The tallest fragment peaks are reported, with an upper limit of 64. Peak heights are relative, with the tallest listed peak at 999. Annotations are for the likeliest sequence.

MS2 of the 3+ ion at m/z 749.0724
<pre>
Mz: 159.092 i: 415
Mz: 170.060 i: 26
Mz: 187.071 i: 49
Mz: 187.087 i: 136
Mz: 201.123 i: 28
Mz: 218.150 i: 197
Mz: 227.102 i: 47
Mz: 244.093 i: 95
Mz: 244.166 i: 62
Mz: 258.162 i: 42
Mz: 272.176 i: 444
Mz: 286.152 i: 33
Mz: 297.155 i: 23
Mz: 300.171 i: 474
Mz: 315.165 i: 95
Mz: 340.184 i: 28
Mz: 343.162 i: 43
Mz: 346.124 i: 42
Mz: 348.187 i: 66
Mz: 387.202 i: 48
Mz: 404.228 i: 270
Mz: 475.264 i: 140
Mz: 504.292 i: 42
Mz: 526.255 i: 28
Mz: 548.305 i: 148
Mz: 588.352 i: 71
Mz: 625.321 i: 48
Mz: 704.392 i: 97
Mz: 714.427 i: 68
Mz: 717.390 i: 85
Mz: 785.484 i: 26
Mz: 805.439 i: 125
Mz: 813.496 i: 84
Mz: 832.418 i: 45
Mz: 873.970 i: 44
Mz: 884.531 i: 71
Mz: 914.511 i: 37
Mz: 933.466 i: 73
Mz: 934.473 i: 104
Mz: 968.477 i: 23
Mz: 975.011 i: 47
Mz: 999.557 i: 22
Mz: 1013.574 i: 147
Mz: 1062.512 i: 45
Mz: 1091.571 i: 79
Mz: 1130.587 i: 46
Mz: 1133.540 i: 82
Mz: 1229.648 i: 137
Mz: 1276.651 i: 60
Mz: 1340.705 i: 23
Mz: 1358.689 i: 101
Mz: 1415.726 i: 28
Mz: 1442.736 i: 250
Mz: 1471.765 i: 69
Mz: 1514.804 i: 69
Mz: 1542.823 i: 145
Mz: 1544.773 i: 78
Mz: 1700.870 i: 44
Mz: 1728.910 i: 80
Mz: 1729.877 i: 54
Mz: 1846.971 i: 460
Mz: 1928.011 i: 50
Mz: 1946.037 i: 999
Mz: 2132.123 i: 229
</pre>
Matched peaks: 218.150 = y2, 404.228 = y3, 475.264 = y4, 588.352 = y5, 717.390 = y6, 832.418 = y7, 933.466 = y8, 1062.512 = y9, 1133.540 = y10, 1442.736 = y13, 1846.971 = y16, 1946.037 = y17, 2132.123 = y18, 300.171 = b2, 1013.574 = b8, 201.123 = y2-NH3, 387.202 = y3-NH3, 1728.910 = y15-NH3, 1928.011 = y17-H2O, 272.176 = a2, 346.124 = ETD internal, 504.292 = VTFR internal, 159.092 = immonium W
Candidate peptides:
* IWVTFRPIVAETDELAWAK (prob. 0.99)
PTMs: none
Molecular formula: C107H161N25O28
Calculated mass: 2244.1943 Da
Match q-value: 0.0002
Protein's organism: Verticillium dahliae
Observed mass: 2244.195 Da
Order taken from the database: T4-R6, P7-I8, A18-K19

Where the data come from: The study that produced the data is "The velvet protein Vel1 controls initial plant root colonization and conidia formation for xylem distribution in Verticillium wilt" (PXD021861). This sample is of Verticillium dahliae JR2 origin. Experimental condition: strain: JR2; material: mycelium; medium: potato dextrose medium; time: 72 h growth; extract: GFP-Trap affinity pull-down. Digested with trypsin. Analysis was carried out on Q Exactive HF. Where isotope peaks gave a fragment's charge, it was converted to its singly charged m/z.